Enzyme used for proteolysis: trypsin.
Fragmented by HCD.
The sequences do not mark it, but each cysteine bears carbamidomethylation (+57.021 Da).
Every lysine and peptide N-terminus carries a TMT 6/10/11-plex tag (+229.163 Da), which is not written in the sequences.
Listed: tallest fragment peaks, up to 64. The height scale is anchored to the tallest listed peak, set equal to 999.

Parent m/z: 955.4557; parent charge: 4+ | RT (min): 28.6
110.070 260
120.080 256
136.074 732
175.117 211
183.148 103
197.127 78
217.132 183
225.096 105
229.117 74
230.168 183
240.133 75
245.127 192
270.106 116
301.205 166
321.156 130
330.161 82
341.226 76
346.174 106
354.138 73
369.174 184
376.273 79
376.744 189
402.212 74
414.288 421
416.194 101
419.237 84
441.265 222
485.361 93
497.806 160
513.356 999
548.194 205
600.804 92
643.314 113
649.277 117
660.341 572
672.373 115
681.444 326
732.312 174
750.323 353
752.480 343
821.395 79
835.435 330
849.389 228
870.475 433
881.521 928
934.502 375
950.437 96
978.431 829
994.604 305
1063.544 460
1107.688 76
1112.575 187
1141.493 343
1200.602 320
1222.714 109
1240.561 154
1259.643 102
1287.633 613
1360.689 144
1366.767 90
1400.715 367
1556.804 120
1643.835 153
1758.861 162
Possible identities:
#1 DGSCTVEYVPFTPGDYDVNITFGGQPIPGSPFR: strong
Molecular formula: C170[13C]4H253N40[15N]O54S; Precursor error: -5.2 ppm; Matched intensity: 43%; Cleavages seen: 14 of 32; Precursor neutral mass: 3817.794 Da; Residues the ladder does not order: D1-G2, S3-C4, P10-I20, G23-Q25, P26-I27, P28-S30, P31-F32
Peak annotations:
110.070 260 ?
120.080 256 imm(F)
136.074 732 imm(Y)
175.117 211 y1
183.148 103 ?
197.127 78 ?
217.132 183 ?
225.096 105 ?
229.117 74 ?
230.168 183 tag ion
240.133 75 ?
245.127 192 y4-NH3^2
270.106 116 int(PGD)
301.205 166 ?
321.156 130 ?
330.161 82 int(TVE)
341.226 76 ?
346.174 106 int(PFT)
354.138 73 ?
369.174 184 ?
376.273 79 ?
376.744 189 ?
402.212 74 b2
414.288 421 ?
416.194 101 ?
419.237 84 y3
441.265 222 ?
485.361 93 ?
497.806 160 ?
513.356 999 ?
548.194 205 int(PGDYD)
600.804 92 ?
643.314 113 y6-NH3
649.277 117 b4
660.341 572 y6
672.373 115 ?
681.444 326 ?
732.312 174 b5-H2O
750.323 353 b5
752.480 343 ?
821.395 79 a6
835.435 330 y16-NH3^2
849.389 228 b6
870.475 433 y8
881.521 928 ?
934.502 375 ?
950.437 96 a7
978.431 829 b7
994.604 305 ?
1063.544 460 ?
1107.688 76 ?
1112.575 187 y11
1141.493 343 b8
1200.602 320 ?
1222.714 109 ?
1240.561 154 b9
1259.643 102 y12
1287.633 613 ?
1360.689 144 y13
1366.767 90 ?
1400.715 367 ?
1556.804 120 ?
1643.835 153 ?
1758.861 162 ?
Likely interfering peptide: ALVPAAELLDSGVISHEVYQQLQR [z=3] - b2 414.29, b3 513.36, y5 672.37, b5 681.44, b6 752.48, b7 881.52, y7 934.50, b8 994.60, y8 1063.54, b9 1107.69, y9 1200.60, b10 1222.71, y10 1287.63, b12 1366.77, y11 1400.72, y13 1556.80, y14 1643.84, y15 1758.86